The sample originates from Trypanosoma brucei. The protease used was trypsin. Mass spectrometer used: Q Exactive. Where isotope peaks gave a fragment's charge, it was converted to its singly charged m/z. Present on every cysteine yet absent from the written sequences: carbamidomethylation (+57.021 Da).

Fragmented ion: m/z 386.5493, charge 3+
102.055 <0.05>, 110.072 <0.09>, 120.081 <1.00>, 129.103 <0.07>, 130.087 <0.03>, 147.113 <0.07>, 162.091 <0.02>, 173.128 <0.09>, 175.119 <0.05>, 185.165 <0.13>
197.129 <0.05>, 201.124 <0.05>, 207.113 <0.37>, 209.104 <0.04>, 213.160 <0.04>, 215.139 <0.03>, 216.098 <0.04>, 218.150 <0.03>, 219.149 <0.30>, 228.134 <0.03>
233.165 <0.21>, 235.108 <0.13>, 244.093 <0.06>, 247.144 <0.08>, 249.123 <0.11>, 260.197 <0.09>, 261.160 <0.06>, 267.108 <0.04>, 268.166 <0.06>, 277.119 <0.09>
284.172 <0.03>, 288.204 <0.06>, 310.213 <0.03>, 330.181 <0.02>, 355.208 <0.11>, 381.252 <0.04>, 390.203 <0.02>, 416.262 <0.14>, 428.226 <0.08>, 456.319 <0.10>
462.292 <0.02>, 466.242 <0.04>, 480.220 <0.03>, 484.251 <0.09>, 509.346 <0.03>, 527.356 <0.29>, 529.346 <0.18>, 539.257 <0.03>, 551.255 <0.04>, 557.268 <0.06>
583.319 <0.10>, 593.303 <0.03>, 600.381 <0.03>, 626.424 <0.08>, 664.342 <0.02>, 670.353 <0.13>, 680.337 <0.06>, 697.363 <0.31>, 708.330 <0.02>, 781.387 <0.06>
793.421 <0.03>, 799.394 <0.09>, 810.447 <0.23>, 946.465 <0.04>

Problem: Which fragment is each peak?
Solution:
147.113 → y1
218.150 → y2
355.208 → y3
484.251 → y4
583.319 → y5
697.363 → y6
810.447 → y7
201.124 → b2
129.103 → y1-18
130.087 → y1-17
466.242 → y4-18
680.337 → y6-17
793.421 → y7-17
330.181 → b3-18
173.128 → a2
480.220 → int. NVEH
102.055 → Imm-E
110.072 → Imm-H
120.081 → Imm-F

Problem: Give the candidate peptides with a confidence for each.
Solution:
  LSFLNVEHAK, 0.99

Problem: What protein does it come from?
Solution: Glycerol-3-phosphate dehydrogenase (Tb11.02.5280, Q384S7), residues 556 to 565.

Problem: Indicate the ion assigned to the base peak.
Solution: m/z 120.081 is due to Imm-F, that is, the immonium ion of phenylalanine.